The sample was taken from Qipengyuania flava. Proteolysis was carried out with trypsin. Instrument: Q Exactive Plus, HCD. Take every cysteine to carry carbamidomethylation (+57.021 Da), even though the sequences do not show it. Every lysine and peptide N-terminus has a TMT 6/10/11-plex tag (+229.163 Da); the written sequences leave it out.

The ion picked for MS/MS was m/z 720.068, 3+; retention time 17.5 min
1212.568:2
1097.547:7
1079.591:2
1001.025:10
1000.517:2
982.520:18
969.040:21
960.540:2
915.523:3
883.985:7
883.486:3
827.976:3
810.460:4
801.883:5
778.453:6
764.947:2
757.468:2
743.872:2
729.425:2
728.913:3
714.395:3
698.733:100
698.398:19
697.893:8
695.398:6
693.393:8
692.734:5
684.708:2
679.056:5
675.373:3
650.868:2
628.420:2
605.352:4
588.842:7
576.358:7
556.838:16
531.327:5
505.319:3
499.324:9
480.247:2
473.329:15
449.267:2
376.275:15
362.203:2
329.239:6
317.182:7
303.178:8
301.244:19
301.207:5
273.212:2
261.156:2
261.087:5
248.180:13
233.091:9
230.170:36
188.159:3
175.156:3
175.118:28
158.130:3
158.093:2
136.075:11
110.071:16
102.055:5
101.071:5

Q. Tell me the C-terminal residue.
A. R, arginine.

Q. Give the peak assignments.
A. 175.118 [y1 +R], 695.398 [y6], 982.520 [y9 +GMV], 1097.547 [y10 +D], 1212.568 [y11 +D], 329.239 [b1 +V], 531.327 [b5(2+)], 588.842 [b6(2+) +D], 810.460 [b11(2+)], 158.093 [y1-17], 301.244 [a1], 698.733 [p-64(3+)], 714.395 [p-17(3+)], 101.071 [Q immonium], 110.071 [H immonium], 230.170 [tag ion]

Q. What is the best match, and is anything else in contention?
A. VM(+15.99)LKDDGMVGVVQHR [near certain]

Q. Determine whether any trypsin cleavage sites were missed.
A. The count is 1, after K4.